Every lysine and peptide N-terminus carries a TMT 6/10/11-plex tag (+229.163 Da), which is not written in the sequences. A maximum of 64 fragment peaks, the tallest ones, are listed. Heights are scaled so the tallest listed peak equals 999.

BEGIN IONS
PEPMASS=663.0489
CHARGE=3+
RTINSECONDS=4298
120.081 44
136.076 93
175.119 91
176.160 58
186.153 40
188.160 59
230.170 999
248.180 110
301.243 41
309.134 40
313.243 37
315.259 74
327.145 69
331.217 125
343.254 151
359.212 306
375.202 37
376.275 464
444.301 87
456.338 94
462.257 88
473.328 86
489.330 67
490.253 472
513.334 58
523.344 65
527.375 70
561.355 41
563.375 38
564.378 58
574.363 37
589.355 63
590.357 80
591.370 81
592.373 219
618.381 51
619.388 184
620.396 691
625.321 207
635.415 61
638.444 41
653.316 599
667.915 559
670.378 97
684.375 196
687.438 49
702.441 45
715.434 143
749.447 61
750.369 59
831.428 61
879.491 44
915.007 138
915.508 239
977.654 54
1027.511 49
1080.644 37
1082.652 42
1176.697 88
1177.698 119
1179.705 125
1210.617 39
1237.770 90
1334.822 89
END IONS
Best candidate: EMYPPYKPFK
Assignment confidence: 99%
PTMs: only the fixed ones
Elemental formula: C88[13C]12H150N15[15N]3O21S
Monoisotopic mass: 1986.1257 Da
Backbone bonds with an ion: 8 of 9
Protein: Crossveinless d (cv-d, Q9VF24)
Residues: 97-106
Organism: Drosophila melanogaster
Observed mass: 1986.125 Da
Residues the ladder does not order: P5-Y6
Fragment matches: 120.08 (imm. F); 136.08 (imm. Y); 230.17 (whole tag); 331.22 (a(1)); 359.21 (b(1)); 376.28 (y(1)); 462.26 (a(2)); 489.33 (y(4)++); 490.25 (b(2)); 523.34 (y(2)); 618.38 (int(PYK)); 619.39 (y(6)++); 620.40 (y(3)); 625.32 (a(3)); 653.32 (b(3)); 667.92 (y(7)++); 684.38 (b(7)++); 715.43 (int(PPYK)); 749.45 (y(8)++); 750.37 (b(4)); 977.65 (y(4)); 1237.77 (y(6)); 1334.82 (y(7))

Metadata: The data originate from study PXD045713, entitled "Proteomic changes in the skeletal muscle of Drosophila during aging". The analysed material came from Drosophila melanogaster. Recorded for this sample: run type: fraction series; strain: w1118; material: thorax (skeletal muscle), male; mixed conditions: age 1 week and 8 weeks; fraction: 6. Protein cleavage by trypsin. Spectra from Orbitrap Fusion, fragmentation method HCD.